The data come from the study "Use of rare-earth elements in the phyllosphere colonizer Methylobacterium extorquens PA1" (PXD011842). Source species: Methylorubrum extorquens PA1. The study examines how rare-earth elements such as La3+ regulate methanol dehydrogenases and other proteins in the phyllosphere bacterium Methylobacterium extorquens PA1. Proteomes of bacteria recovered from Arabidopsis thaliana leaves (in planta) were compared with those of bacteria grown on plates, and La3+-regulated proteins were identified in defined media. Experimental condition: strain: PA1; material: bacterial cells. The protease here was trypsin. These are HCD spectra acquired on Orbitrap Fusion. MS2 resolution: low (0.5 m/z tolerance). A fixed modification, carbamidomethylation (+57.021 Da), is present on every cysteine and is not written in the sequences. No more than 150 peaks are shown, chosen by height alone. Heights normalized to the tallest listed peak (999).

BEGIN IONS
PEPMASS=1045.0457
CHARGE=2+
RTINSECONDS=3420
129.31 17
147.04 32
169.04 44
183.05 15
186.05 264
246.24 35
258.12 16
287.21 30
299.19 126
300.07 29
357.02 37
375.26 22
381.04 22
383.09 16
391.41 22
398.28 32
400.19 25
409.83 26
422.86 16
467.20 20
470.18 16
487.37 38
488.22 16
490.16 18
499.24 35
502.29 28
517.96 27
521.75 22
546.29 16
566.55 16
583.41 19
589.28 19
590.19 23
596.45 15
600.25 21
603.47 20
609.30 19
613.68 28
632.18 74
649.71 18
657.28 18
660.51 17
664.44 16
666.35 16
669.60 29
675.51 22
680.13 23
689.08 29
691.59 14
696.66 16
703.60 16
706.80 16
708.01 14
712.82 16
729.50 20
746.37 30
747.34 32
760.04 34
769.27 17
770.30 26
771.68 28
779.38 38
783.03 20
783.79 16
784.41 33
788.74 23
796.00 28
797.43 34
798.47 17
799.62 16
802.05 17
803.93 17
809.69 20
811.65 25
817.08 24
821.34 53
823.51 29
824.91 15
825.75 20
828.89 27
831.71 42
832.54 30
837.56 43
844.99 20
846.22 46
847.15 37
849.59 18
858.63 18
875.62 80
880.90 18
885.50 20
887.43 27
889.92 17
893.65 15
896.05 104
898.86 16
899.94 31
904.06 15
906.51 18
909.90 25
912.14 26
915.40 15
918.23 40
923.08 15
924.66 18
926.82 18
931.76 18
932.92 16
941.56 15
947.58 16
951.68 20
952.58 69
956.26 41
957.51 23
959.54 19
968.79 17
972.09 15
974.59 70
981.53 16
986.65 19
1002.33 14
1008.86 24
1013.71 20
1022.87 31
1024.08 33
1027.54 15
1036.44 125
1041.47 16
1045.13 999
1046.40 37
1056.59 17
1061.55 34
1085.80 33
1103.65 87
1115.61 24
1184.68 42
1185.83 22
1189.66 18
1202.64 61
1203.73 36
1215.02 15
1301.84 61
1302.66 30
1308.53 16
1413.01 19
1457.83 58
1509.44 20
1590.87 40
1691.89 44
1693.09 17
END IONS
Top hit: GQIVTCEVVEVKDSGLEVK
ID confidence: almost certain
Other possibilities: none found
Modifications: only the fixed ones | Calculated mass: 2088.0773 Da | Mass error: -0.2 ppm | Intensity explained: 33% | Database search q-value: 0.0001 | Source protein: 30S ribosomal protein S1 (rpsA, A0A1S1P200) | Protein positions: 460-478 | Taxon: Methylorubrum extorquens
Explained peaks:
ion	m/z
y1	147.04
b2-NH3	169.04
b2	186.05
y2	246.24
b3	299.19
y3	375.26
b4	398.28
b5	499.24
y6	632.18
y7	747.34
b7-H2O	770.30
y14^2+	796.00
y8	875.62
b8	887.43
y16^2+	896.05
y17^2+	952.58
y9-NH3	957.51
y9	974.59
b9	986.65
parent-H2O^2+	1036.44
y10	1103.65
b10	1115.61
y11-H2O	1184.68
y11-H2O isotope	1185.83
y11	1202.64
y11 isotope	1203.73
y12	1301.84
y12 isotope	1302.66
b13	1457.83
y14	1590.87
y15	1691.89
y15 isotope	1693.09